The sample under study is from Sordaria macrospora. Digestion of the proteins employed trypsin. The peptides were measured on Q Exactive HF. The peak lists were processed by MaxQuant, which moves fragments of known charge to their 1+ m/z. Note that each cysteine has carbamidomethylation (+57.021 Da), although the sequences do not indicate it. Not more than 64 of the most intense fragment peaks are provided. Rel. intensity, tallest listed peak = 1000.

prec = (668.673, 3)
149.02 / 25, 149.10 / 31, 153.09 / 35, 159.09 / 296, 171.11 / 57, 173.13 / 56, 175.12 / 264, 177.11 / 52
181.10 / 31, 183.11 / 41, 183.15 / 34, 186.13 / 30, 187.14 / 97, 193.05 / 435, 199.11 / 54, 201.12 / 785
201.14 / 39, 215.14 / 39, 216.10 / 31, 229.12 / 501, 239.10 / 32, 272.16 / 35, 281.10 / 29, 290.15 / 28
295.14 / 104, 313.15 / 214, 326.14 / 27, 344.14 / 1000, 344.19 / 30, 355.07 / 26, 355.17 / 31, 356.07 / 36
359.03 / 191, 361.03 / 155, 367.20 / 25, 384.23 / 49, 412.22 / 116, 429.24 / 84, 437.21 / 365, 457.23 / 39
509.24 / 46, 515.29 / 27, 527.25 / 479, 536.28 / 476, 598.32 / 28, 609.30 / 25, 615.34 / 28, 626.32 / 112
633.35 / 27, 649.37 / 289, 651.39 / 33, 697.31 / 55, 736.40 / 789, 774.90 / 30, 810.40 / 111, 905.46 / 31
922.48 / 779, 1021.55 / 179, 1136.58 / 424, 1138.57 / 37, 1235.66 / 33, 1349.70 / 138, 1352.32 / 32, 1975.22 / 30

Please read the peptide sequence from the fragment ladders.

The precursor has m/z 668.673 and charge 3+, which gives a neutral mass of 2002.997 Da.

Beginning at water plus a proton (19.018), read the y ions from the C-terminus:
y1 175.12: +156.10 = R
y2 290.15: +115.03 = D
y3 437.21: +147.06 = F
y4 536.28: +99.07 = V
y5 649.37: +113.09 = L/I
y6 736.40: +87.03 = S
y7 922.48: +186.08 = W
y8 1021.55: +99.07 = V
y9 1136.58: +115.03 = D
Taking the last y ion from MH+ leaves 867.42 = an unassigned stretch

b ions in order from the N-terminus, measured from a proton (1.007):
b2 229.12: +228.11 = a gap that could be D + L/I, or E + V, or M + P
b3 344.14: +115.02 = D
b4 457.23: +113.09 = L/I

b 457.23 plus y 1136.58 differs from the neutral mass plus two protons by 411.20 = an unassigned stretch

Result: <gap 228.11>DL<gap 411.20>DVWSLVFDR, incomplete where a mass is shown. L is written for L/I.

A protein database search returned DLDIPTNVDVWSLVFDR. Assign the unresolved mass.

228.11 Da is DL, whose residues add up to 228.111.
411.20 Da is PTNV, whose residues add up to 411.212.
Total: 2003.000 Da calculated, 2002.997 Da from the precursor.

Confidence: secure, 99%
Identified fragments: 159.09: immonium W, 171.11: internal-PT-CO, 175.12: y1, 181.10: internal-PT-H2O, 199.11: internal-PT, 201.12: a2, 216.10: internal-TN, 229.12: b2, 290.15: y2, 295.14: internal-PTN-H2O, 313.15: internal-PTN, 326.14: b3-H2O, 344.14: b3, 412.22: internal-PTNV, 429.24: a4, 437.21: y3, 457.23: b4, 527.25: internal-PTNVD, 536.28: y4, 626.32: internal-PTNVDV, 649.37: y5, 736.40: y6, 905.46: y7-NH3, 922.48: y7, 1021.55: y8, 1136.58: y9